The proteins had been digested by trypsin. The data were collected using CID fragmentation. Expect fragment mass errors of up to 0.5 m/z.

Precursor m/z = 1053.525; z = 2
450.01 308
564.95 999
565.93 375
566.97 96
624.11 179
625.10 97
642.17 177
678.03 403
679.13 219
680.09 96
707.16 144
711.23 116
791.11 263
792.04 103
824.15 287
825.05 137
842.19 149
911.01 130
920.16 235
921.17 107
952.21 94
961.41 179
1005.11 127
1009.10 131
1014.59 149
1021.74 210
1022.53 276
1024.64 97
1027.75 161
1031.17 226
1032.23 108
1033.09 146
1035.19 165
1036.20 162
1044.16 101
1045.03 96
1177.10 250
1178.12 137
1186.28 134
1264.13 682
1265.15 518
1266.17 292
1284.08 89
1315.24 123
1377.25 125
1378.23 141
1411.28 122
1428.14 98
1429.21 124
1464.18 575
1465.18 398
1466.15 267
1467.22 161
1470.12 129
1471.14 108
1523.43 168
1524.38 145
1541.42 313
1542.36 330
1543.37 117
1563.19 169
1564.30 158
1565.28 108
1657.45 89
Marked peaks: 450.01 (y3+), 564.95 (y4+), 678.03 (y5+), 791.11 (y6+), 920.16 (y7+), 1177.10 (y9+), 1264.13 (y10+), 1377.25 (y11+), 1464.18 (y12+), 961.41 (y17++), 642.17 (b7+), 842.19 (b9+), 1186.28 (b12+), 1315.24 (b13+), 1541.42 (b15+), 1031.17 (y8-NH3+), 624.11 (b7-H2O+), 711.23 (b8-H2O+), 824.15 (b9-H2O+), 1044.16 (precursor-H2O++), 565.93 (y4+ 13C), 625.10 (b7-H2O+ 13C), 679.13 (y5+ 13C), 792.04 (y6+ 13C), 825.05 (b9-H2O+ 13C), 921.17 (y7+ 13C), 1032.23 (y8-NH3+ 13C), 1178.12 (y9+ 13C), 1265.15 (y10+ 13C), 1465.18 (y12+ 13C), 1542.36 (b15+ 13C)
Peptide candidates:
#1 IATGSLVSLSEQELIDC(+57.02)DR, probability 0.99
Modifications: carbamidomethylation on C17 | Explained intensity: 64% | Cleavages seen: 10 of 18 | Stretches of unproven order: I1-A2, T3-V7, E11-Q12, C17-R19